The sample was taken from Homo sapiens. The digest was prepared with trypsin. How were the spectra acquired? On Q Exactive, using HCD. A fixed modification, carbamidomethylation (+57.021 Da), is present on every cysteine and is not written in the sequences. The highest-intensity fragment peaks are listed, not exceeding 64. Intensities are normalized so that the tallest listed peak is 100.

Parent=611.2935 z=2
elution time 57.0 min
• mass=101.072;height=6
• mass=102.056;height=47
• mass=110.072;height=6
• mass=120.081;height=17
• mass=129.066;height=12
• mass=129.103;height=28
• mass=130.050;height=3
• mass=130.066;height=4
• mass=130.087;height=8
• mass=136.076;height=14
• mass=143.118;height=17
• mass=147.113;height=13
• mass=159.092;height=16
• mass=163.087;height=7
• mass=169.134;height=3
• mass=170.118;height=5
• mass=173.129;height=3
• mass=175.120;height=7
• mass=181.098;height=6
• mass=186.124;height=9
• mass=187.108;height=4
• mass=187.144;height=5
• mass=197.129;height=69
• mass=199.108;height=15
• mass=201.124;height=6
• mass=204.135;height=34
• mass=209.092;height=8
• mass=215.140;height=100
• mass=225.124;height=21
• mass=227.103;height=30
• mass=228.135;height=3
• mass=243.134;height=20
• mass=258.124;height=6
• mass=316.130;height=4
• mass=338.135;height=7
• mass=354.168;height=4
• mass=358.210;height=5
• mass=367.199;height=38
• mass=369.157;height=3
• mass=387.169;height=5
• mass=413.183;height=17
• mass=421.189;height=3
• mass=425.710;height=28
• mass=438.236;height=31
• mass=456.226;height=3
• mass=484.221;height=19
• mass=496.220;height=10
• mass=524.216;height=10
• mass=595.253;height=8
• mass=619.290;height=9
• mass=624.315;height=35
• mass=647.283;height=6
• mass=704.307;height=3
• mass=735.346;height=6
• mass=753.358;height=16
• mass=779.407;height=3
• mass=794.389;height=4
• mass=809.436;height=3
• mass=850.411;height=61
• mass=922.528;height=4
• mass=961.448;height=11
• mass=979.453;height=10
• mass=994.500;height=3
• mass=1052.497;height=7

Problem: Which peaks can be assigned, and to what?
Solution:
147.113  y1
204.135  y2
367.199  y3
438.236  y4
624.315  y5
753.358  y6
850.411  y7
425.710  y7++
979.453  y8
243.134  b2
129.103  y1-H2O
130.087  y1-NH3
186.124  y2-H2O
187.108  y2-NH3
735.346  y6-H2O
961.448  y8-H2O
225.124  b2-H2O
354.168  b3-H2O
102.056  a1
215.140  a2
199.108  EP-CO internal
209.092  EP-H2O internal
227.103  EP internal
258.124  WA internal
316.130  EW internal
369.157  EWA-H2O internal
387.169  EWA internal
413.183  PEW internal
421.189  WAY internal
484.221  PEWA internal
647.283  PEWAY internal
704.307  PEWAYG internal
136.076  immonium Y
159.092  immonium W

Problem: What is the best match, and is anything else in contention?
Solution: EIEPEWAYGK, high, 99%

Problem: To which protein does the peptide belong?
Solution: Peptidyl-prolyl cis-trans isomerase FKBP3 (FKBP3, Q00688), residues 191 to 200.